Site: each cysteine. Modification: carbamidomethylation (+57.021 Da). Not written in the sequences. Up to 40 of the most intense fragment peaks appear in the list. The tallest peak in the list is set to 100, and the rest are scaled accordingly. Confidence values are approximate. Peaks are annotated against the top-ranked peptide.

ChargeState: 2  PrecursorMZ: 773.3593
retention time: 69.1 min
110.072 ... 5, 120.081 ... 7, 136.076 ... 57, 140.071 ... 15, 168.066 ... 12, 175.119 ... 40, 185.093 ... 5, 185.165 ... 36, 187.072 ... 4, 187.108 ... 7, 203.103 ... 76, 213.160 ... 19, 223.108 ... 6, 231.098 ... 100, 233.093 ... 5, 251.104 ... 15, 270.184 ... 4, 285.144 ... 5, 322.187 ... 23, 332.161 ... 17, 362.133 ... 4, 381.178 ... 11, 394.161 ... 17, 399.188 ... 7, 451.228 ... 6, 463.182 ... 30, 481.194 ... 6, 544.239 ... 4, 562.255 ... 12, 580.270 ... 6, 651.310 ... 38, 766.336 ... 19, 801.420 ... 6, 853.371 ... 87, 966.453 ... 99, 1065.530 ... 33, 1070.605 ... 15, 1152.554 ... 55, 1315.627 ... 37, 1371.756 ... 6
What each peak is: 120.081 immonium F; 136.076 immonium Y; 175.119 y1; 185.165 VI-CO internal; 187.072 DA internal; 187.108 SV internal; 203.103 a2; 213.160 VI internal; 223.108 YS-CO internal; 231.098 b2; 233.093 YS-H2O internal; 251.104 YS internal; 322.187 y2; 394.161 b3; 451.228 y3; 463.182 b4-H2O; 481.194 b4; 562.255 b5-H2O; 580.270 b5; 651.310 y5; 766.336 y6; 853.371 y7; 966.453 b9; 1065.530 y9; 1152.554 y10; 1315.627 y11
Proposed peptide: TEYSVISDAEEFR 0.99
Chemical formula: C67H100N16O26
Backbone bonds with an ion: 11 of 12
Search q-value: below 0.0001
Protein: HRDC domain-containing protein (PWF71_07785, A0AAJ5VE20)
Residues: 2-14
Precursor neutral mass: 1544.704 Da
Residues whose order the peaks leave open: T1-E2

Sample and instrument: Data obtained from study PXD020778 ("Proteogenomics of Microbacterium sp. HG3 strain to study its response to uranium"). Species: Microbacterium sp. Peptides were produced with trypsin as the protease. The instrument used was Q Exactive HF.